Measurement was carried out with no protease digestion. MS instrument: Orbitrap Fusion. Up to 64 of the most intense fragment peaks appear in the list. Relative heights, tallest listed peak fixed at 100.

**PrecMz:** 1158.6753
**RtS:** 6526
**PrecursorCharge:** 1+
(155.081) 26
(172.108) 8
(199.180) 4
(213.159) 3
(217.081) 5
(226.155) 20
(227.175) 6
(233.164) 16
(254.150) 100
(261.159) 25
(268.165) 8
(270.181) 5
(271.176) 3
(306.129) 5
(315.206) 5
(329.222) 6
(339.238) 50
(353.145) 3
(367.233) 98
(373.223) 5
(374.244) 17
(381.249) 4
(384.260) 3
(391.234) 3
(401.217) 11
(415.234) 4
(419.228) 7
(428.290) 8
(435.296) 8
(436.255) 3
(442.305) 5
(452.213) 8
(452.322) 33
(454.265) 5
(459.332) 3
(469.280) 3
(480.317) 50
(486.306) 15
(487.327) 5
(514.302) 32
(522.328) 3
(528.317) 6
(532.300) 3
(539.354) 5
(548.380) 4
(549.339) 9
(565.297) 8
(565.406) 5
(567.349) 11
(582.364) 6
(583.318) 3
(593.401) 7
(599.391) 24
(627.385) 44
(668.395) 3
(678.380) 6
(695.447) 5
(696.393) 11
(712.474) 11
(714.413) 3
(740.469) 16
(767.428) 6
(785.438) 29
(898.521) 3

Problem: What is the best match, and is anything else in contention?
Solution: FLLPGVLLSEA
Match probability: 0.99

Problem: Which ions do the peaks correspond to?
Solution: 306.13 -> y3, 532.30 -> y5, 785.44 -> y8, 898.52 -> y9, 261.16 -> b2, 374.24 -> b3, 528.32 -> b5, 627.39 -> b6, 740.47 -> b7, 767.43 -> y8-H2O, 233.16 -> a2, 599.39 -> a6, 712.47 -> a7, 254.15 -> internal PGV, 268.17 -> internal LPG, 270.18 -> internal GVL, 367.23 -> internal LPGV, 381.25 -> internal LLPG, 480.32 -> internal PGVLL, 567.35 -> internal PGVLLS

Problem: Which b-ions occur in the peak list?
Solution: b2, b3, b5, b6 and b7.

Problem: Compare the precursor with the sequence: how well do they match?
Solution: We calculate m/z 1158.6769, so the error is -1.4 ppm.